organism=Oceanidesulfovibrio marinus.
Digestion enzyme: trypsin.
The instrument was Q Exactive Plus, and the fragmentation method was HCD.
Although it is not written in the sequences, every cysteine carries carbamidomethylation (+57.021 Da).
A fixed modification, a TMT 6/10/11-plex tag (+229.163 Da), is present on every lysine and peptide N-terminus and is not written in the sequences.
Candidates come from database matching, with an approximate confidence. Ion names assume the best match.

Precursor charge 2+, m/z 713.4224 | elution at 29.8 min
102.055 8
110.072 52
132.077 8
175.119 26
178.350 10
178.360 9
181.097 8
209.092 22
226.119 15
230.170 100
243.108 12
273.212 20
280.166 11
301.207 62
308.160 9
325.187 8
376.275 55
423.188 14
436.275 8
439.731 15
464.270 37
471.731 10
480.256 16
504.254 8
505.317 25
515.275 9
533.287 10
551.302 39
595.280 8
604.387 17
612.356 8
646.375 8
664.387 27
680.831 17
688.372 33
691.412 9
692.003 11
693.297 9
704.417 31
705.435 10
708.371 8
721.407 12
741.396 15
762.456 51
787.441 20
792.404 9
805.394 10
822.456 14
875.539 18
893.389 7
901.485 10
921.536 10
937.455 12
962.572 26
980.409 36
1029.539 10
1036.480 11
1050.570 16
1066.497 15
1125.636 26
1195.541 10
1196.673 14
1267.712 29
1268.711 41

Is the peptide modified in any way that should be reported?
Modifications to report: none.

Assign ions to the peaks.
{"376.275": "y1 +K", "505.317": "y2 +E", "604.387": "y3 +V", "705.435": "y4 +T", "762.456": "y5 +G", "875.539": "y6 +I", "962.572": "y7 +S", "1125.636": "y8 +Y", "301.207": "b1 +A", "464.270": "b2 +Y", "551.302": "b3 +S", "664.387": "b4 +I", "721.407": "b5 +G", "822.456": "b6 +T", "1050.570": "b8 +VE", "533.287": "b3-H2O", "646.375": "b4-H2O", "273.212": "a1", "436.275": "a2", "704.417": "parent-H2O 2+", "102.055": "Imm-E", "230.170": "intact tag"}

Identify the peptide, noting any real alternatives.
AYSIGTVEK
Match confidence: firm

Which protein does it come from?
Phosphoribosylformylglycinamidine cyclo-ligase (purM, A0A6P1ZDC3), residues 328 to 336.

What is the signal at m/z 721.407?
It is b5 at m/z 721.407: the first 5 residues (AYSIG), charge 1+.

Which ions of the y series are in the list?
y1, y2, y3, y4, y5, y6, y7 and y8.